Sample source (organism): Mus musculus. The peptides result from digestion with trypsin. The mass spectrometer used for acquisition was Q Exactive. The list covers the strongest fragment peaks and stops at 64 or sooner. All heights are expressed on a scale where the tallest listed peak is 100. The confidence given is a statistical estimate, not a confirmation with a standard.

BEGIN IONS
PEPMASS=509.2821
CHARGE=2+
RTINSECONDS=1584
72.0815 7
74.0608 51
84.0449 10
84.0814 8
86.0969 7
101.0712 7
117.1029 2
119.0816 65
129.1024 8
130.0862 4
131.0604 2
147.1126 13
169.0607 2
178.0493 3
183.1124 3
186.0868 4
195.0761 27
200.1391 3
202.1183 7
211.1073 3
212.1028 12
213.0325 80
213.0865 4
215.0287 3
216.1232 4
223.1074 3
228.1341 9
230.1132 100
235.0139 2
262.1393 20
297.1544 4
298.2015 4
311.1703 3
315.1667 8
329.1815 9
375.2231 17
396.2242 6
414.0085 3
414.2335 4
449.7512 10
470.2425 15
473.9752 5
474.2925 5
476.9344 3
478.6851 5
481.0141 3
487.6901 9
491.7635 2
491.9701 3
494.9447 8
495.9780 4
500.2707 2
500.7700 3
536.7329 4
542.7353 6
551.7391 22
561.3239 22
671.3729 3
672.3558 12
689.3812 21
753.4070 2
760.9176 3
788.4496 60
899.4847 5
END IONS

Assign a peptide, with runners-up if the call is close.
TQVQSVIDK
Chance of being right: 99%

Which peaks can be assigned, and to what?
72.0815 imm. V; 74.0608 a1; 84.0449 imm. Q-NH3; 84.0814 imm. K-NH3; 86.0969 imm. L/I; 101.0712 imm. Q; 129.1024 y1-H2O; 130.0862 y1-NH3; 147.1126 y1; 200.1391 internal QV-CO; 202.1183 a2; 212.1028 b2-H2O; 213.0865 b2-NH3; 228.1341 internal QV; 230.1132 b2; 262.1393 y2; 297.1544 internal VQS-H2O; 311.1703 b3-H2O; 315.1667 internal VQS; 329.1815 b3; 375.2231 y3; 414.2335 internal VQSV; 449.7512 y8-H2O++; 474.2925 y4; 500.7700 parent-NH3++; 561.3239 y5; 671.3729 y6-H2O; 672.3558 y6-NH3; 689.3812 y6; 788.4496 y7; 899.4847 y8-NH3

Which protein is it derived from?
Apolipoprotein A-I (Apoa1, Q00623), residues 248 to 256.

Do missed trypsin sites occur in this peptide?
It has none.

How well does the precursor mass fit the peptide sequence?
The calculated m/z is 509.2824, so the error is -0.6 ppm.